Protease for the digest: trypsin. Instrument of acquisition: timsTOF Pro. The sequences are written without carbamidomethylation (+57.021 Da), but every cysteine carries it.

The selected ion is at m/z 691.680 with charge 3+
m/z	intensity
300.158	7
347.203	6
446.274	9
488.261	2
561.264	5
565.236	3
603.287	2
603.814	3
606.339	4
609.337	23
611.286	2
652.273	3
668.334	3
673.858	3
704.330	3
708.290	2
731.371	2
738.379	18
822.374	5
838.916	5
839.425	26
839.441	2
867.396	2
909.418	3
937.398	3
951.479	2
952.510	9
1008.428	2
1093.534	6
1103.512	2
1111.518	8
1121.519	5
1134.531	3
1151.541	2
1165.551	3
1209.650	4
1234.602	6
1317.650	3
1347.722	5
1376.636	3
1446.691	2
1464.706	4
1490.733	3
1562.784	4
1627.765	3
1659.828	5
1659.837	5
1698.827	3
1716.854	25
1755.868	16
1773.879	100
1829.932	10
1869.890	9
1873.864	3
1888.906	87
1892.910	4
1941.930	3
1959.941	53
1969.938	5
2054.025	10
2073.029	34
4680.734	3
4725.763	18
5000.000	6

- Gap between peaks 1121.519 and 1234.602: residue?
  The spacing of 113.083 matches leucine or isoleucine (L/I), whose residue mass is 113.084.

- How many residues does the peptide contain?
  Residue count: 19.

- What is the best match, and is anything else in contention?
  IADPNTDHSGLLTEYVATR (prob. 0.99)

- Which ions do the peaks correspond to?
    300.158 b3
  347.203 y3
  446.274 y4
  561.264 b11²⁺
  565.236 PNTDH internal
  609.337 y5
  652.273 PNTDHS internal
  668.334 b13²⁺
  673.858 y12²⁺
  731.371 y13²⁺
  738.379 y6
  838.916 y15²⁺
  839.425 y7
  952.510 y8
  1008.428 b10
  1093.534 a11
  1103.512 b11-H2O
  1121.519 b11
  1209.650 y11
  1234.602 b12
  1317.650 b13-H2O
  1446.691 b14-H2O
  1464.706 b14
  1562.784 y14
  1627.765 b15
  1755.868 y16-H2O
  1773.879 y16
  1888.906 y17
  1941.930 y18-H2O
  1959.941 y18
  2073.029 precursor

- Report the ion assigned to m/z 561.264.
  The peak at m/z 561.264 is the ion b11²⁺, which here means the first 11 residues (IADPNTDHSGL), charge 2+.